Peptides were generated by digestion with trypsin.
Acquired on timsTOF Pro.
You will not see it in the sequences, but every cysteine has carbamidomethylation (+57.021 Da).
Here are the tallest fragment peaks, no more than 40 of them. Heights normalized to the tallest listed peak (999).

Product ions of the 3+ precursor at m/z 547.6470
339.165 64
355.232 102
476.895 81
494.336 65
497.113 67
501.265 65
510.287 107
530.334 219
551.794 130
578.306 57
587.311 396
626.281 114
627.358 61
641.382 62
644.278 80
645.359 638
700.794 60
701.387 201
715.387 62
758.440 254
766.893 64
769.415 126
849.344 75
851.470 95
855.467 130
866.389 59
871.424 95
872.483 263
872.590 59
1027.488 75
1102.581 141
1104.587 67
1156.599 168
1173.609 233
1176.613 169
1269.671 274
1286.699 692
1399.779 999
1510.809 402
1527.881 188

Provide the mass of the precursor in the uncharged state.
First m/z − 1.00728, then × 3: 1639.919 Da.

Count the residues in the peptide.
It has 15 residues.

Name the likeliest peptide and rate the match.
LQLLATENIDGGRIK 99%

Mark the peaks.
355.232 b(3) | 501.265 y(9)^2 | 530.334 y(5) | 551.794 y(10)^2 | 578.306 y(11)-H2O^2 | 587.311 y(11)^2 | 627.358 y(6)-H2O | 645.359 y(6) | 758.440 y(7) | 855.467 y(8)-NH3 | 872.483 y(8) | 1102.581 y(10) | 1156.599 y(11)-NH3 | 1173.609 y(11) | 1269.671 y(12)-NH3 | 1286.699 y(12) | 1399.779 y(13) | 1510.809 y(14)-NH3

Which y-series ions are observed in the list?
y5, y6, y7, y8, y9, y10, y11, y12 and y13.